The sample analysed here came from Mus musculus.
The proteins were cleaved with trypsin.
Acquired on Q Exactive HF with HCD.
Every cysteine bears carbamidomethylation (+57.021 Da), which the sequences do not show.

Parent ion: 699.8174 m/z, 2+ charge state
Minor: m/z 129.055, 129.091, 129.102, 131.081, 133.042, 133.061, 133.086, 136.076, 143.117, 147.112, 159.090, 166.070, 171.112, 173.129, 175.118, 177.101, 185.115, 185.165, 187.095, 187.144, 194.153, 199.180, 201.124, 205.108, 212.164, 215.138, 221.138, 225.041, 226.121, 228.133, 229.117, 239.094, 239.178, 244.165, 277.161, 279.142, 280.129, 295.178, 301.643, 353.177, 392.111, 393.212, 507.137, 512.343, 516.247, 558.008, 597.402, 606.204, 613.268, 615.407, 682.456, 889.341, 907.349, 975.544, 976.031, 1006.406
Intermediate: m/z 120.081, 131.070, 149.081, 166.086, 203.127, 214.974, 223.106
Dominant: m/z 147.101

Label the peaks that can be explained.
166.086 is y1+ +F | 223.106 is y2+ +G | 280.129 is y3+ +G | 393.212 is y4+ +I | 171.112 is b2+ +LG | 516.247 is b5+ +MVD | 907.349 is b8+ +DEM(ox) | 613.268 is b6-H2O+ | 889.341 is b8-H2O+ | 143.117 is a2+ | 228.133 is internal IGG | 392.111 is internal DEM(ox) | 507.137 is internal DDEM(ox) | 120.081 is imm. F

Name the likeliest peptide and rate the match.
1) LGMVDDEM(ox)VIGGF [0.98]